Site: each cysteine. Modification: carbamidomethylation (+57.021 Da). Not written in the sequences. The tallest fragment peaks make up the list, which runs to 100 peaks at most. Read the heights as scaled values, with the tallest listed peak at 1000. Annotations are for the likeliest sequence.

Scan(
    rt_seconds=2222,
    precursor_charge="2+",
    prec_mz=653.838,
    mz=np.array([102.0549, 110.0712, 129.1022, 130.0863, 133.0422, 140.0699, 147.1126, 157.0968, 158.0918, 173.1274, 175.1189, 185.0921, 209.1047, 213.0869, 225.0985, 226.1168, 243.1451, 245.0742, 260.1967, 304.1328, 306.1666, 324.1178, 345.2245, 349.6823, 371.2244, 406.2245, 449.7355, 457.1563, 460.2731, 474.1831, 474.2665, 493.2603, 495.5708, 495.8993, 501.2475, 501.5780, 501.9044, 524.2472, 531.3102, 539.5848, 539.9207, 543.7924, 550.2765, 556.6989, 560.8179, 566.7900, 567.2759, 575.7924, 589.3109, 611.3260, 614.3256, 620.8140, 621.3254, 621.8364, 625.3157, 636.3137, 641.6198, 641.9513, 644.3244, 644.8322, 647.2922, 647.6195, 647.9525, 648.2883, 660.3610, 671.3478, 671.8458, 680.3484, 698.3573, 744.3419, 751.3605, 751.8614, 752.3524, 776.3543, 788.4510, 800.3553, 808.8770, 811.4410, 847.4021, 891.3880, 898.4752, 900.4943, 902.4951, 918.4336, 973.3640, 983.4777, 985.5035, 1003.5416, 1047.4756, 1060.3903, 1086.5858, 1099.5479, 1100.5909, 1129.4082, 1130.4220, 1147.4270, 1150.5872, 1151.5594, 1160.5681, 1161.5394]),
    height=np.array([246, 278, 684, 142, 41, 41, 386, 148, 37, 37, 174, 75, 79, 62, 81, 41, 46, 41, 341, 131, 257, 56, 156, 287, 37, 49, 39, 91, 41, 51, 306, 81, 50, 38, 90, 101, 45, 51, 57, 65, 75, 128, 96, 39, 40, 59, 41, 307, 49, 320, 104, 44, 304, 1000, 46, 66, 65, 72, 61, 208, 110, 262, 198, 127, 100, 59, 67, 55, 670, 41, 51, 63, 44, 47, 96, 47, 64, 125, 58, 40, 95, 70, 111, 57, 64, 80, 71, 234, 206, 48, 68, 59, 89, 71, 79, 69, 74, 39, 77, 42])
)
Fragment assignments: imm E 102.0549; a2 129.1022; y1-NH3 130.0863; y1 147.1126; b2 157.0968; y2 260.1967; b3 304.1328; y3-H2O 371.2244; y4 460.2731; b10++ 524.2472; y5 531.3102; y10-CH4SO++ 543.7924; y10-H2O++ 566.7900; y10-NH3++ 567.2759; y10++ 575.7924; precursor-CH4SO++ 621.8364; precursor-H2O++ 644.8322; y6 660.3610; b7 776.3543; y7 788.4510; b8 847.4021; y8 902.4951; b9 918.4336; b10-CH4SO 983.4777; y9 1003.5416; b10 1047.4756; y10-CH4SO 1086.5858; y10 1150.5872; b11 1160.5681
Likeliest peptide: GVM[+15.9949]TNKEAAELK
Estimated confidence: 99%
Formula: C54H95N15O20S
Calculated monoisotopic mass: 1305.6599 Da
Share of listed intensity explained: 43%
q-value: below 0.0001
Order not shown by the fragments: G1-V2

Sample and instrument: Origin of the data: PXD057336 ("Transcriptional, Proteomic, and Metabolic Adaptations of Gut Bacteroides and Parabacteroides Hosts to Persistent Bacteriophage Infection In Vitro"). Digestion was done with trypsin. Acquired on Orbitrap Exploris 480 with HCD.